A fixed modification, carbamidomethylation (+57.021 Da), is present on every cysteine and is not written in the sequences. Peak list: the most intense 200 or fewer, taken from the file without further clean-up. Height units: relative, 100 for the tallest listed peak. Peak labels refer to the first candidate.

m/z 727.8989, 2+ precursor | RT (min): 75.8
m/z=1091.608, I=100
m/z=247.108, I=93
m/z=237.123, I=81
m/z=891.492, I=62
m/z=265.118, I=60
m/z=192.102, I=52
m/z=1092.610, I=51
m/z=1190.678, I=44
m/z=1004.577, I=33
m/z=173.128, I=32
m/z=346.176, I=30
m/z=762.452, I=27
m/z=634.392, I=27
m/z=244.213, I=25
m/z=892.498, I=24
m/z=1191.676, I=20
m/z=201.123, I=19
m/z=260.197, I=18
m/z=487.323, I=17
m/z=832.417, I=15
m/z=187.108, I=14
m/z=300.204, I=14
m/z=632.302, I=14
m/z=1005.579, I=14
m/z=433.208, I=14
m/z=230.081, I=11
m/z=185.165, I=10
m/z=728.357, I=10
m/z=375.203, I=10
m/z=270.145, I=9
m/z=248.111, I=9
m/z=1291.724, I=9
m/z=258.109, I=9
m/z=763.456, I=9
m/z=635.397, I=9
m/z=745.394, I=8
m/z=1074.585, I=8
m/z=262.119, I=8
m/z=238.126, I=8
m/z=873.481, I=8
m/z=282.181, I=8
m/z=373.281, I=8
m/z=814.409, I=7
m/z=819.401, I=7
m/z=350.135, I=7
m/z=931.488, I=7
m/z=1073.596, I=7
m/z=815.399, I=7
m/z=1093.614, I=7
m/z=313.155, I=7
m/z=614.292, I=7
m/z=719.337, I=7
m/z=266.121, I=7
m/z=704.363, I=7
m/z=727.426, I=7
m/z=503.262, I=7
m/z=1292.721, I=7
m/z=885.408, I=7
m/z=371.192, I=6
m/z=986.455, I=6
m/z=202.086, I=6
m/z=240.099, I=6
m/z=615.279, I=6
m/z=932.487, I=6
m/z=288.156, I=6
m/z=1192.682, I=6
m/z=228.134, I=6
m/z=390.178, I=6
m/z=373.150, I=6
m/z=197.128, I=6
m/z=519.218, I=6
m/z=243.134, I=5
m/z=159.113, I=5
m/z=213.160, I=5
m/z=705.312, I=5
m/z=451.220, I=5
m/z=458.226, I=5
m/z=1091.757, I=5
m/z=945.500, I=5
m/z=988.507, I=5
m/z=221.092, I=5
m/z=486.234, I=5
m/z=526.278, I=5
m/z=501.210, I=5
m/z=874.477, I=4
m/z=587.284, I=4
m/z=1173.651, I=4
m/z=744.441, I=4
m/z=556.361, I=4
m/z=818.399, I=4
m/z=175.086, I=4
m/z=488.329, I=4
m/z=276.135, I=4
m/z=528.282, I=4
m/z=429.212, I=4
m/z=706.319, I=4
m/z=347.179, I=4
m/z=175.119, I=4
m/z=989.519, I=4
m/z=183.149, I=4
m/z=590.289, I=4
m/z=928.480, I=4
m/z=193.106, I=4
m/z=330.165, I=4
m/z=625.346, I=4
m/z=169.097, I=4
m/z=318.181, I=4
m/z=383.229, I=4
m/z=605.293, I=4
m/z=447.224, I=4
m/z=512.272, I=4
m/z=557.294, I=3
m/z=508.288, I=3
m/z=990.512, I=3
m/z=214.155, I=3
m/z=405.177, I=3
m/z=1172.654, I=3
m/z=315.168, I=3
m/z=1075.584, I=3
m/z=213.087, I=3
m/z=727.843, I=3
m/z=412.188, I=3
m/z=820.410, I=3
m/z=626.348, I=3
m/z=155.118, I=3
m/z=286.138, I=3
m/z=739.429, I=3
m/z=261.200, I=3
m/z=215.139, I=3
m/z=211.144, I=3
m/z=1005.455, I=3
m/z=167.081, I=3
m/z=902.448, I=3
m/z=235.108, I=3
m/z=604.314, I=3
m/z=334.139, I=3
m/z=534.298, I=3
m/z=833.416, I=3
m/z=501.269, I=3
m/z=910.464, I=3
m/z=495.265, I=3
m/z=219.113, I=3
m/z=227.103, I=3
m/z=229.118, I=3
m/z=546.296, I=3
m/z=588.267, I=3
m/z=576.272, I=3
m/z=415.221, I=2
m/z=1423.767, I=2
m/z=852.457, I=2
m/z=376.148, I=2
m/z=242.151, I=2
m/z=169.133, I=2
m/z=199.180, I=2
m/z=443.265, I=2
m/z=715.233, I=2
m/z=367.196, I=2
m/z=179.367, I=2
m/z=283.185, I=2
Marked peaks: 260.20 (y2); 373.28 (y3); 487.32 (y4); 634.39 (y5); 762.45 (y6); 891.49 (y7); 1004.58 (y8); 1091.61 (y9); 1190.68 (y10); 1291.72 (y11); 265.12 (b2); 451.22 (b4); 873.48 (y7-H2O); 1073.60 (y9-H2O); 1074.59 (y9-NH3); 1173.65 (y10-NH3); 247.11 (b2-H2O); 346.18 (b3-H2O); 433.21 (b4-H2O); 546.30 (b5-H2O); 237.12 (a2); 159.11 (internal VS-CO); 169.10 (internal VS-H2O); 173.13 (internal TV-CO); 187.11 (internal VS); 201.12 (internal TV); 215.14 (internal LE-CO); 228.13 (internal NL); 240.10 (internal EQ-H2O); 243.13 (internal LE); 258.11 (internal EQ); 262.12 (internal FN); 270.15 (internal TVS-H2O); 276.14 (internal QF); 288.16 (internal TVS); 330.17 (internal SLE); 371.19 (internal LEQ); 375.20 (internal FNL); 390.18 (internal QFN); 405.18 (internal EQF); 458.23 (internal SLEQ); 503.26 (internal QFNL); 519.22 (internal EQFN); 238.13 (a2+i); 248.11 (b2-H2O+i); 261.20 (y2+i); 266.12 (b2+i); 347.18 (b3-H2O+i); 488.33 (y4+i); 635.40 (y5+i); 763.46 (y6+i); 874.48 (y7-H2O+i); 892.50 (y7+i); 1005.58 (y8+i); 1075.58 (y9-NH3+i); 1092.61 (y9+i); 1093.61 (y9+2i); 1191.68 (y10+i); 1192.68 (y10+2i); 1292.72 (y11+i)
First choice: YTVSLEQFNLIK
Reliability: near certain, 99%
Close rivals: none close
Molecular formula: C68H107N15O20
Precursor mass error: +1.1 ppm
Intensity explained: 66%
Bond coverage: 10 of 11
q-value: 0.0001
From protein: 60S ribosomal protein L27, putative (EHI_146370, C4M9C4)
Position in protein: 85-96
Neutral mass: 1453.783 Da
Probably co-isolated: HFGALVLTTSYGILDNTEAR (3+, m/z 726.71): 175.12 (y1); 526.28 (b5); 590.29 (y5); 625.35 (b6); 705.31 (y6); 818.40 (y7); 931.49 (y8); 988.51 (y9)

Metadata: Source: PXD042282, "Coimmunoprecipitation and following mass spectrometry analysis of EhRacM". The sample under study is from Entamoeba histolytica HM-1:IMSS. Sample details: strain: HM-1:IMSS; material: trophozoites; genotype: empty vector (pEhEx-HA mock); treatment: DSP crosslinking; medium: BIS medium; extract: anti-HA co-immunoprecipitation eluate. The peptides result from digestion with trypsin. The peptides were measured on Orbitrap Fusion Lumos.